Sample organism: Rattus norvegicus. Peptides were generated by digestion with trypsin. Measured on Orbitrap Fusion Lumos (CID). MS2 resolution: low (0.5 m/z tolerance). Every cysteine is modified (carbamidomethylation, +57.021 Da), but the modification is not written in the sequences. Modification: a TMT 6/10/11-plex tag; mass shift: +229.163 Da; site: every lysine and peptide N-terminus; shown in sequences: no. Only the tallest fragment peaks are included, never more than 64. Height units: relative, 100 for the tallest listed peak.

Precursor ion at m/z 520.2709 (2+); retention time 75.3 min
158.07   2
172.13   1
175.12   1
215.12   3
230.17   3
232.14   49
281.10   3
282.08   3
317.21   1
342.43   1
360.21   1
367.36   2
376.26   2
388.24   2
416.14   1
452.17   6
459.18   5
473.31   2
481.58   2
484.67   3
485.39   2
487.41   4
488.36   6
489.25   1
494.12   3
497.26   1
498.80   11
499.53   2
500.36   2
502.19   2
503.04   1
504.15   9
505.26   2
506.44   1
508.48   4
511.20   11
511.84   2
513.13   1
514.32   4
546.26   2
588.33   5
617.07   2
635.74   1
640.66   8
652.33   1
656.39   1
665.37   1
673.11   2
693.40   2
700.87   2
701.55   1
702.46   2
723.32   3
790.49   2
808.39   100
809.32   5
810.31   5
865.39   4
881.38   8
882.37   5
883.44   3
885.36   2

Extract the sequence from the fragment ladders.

With m/z 520.2709 and charge 2+, the precursor has a neutral mass of 1038.527 Da.

The y series goes from the C-terminus, and its starting value is water plus a proton (19.018):
y2 232.14: +213.12 = tentatively G + R, or N + V, order unknown
y4 494.12: +261.98 = tentatively D + F, or D + M(+15.99), or M + M, or V + Y, order unknown
y 723.32: +229.20 = tentatively D + N, or Q + T, order unknown
Whole peptide (MH+) minus the last y ion: 316.21 = S with the terminal +229.16

The b series is read from the N-terminus and starts from a proton (1.007):
b 459.18: +458.17 = tentatively D + N, or Q + T, after taking off the terminal +229.16, order unknown
b 546.26: +87.08 = S
b 693.40: +147.14 = F
b 808.39: +114.99 = D
b 865.39: +57.00 = G
Between the last b ion and the whole peptide (MH+ - H2O): 156.13 = R

Joining the ladders at b 459.18 and y 723.32: 141.96 = possibly A + A

These singly charged ions give only part of the sequence: S{141.96}SFDGR.

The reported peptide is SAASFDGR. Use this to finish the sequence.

AA weighs 142.074, for the gap of 141.96.
Peptide mass: 1038.530 Da (calculated).

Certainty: 0.99
Annotation: 232.14: y2+, 494.12: y4+, 723.32: y7+, 459.18: b3+, 546.26: b4+, 693.40: b5+, 808.39: b6+, 865.39: b7+, 215.12: y2-NH3+, 511.20: parent-H2O++, 809.32: b6+ isotope